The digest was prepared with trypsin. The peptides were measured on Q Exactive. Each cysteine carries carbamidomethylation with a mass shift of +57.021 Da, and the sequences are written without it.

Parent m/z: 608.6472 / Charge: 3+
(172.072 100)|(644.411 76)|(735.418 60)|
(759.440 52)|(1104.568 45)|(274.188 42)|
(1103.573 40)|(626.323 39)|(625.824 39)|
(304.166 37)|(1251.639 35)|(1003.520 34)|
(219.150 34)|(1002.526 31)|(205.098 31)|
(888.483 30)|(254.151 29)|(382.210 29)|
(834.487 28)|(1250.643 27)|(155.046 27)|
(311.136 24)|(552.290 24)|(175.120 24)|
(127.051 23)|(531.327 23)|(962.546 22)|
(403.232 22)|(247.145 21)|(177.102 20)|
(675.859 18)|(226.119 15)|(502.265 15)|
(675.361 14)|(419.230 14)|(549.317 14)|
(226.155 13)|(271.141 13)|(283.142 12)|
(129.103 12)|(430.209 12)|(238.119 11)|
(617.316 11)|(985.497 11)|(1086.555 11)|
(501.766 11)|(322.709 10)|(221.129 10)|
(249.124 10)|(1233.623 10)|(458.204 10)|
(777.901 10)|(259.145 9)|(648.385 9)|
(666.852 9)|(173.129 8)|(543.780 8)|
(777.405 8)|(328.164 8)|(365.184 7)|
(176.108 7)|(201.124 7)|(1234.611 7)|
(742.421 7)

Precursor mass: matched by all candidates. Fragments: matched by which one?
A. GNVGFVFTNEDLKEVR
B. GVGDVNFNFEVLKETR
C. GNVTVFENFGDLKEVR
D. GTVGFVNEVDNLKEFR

GNVGFVFTNEDLKEVR, labeled A. Totals of matched b and y ions: 19 for A, 1 for B, 10 for C and 2 for D.

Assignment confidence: 0.99
Assignments: 175.12: y1, 274.19: y2, 403.23: y3, 531.33: y4, 644.41: y5, 322.71: y5^2+, 759.44: y6, 888.48: y7, 1002.53: y8, 501.77: y8^2+, 1103.57: y9, 552.29: y9^2+, 1250.64: y10, 625.82: y10^2+, 675.36: y11^2+, 777.41: y13^2+, 172.07: b2, 271.14: b3, 328.16: b4, 985.50: y8-NH3, 1086.56: y9-NH3, 543.78: y9-NH3^2+, 1233.62: y10-NH3, 617.32: y10-NH3^2+, 666.85: y11-NH3^2+, 155.05: b2-NH3, 311.14: b4-NH3, 458.20: b5-NH3, 177.10: int GF-CO, 205.10: int GF, 219.15: int FV-CO, 221.13: int FT-CO, 247.15: int FV, 249.12: int FT, 304.17: int VGF, 626.32: y10^2+ 13C, 675.86: y11^2+ 13C, 777.90: y13^2+ 13C, 1003.52: y8 13C, 1104.57: y9 13C, 1251.64: y10 13C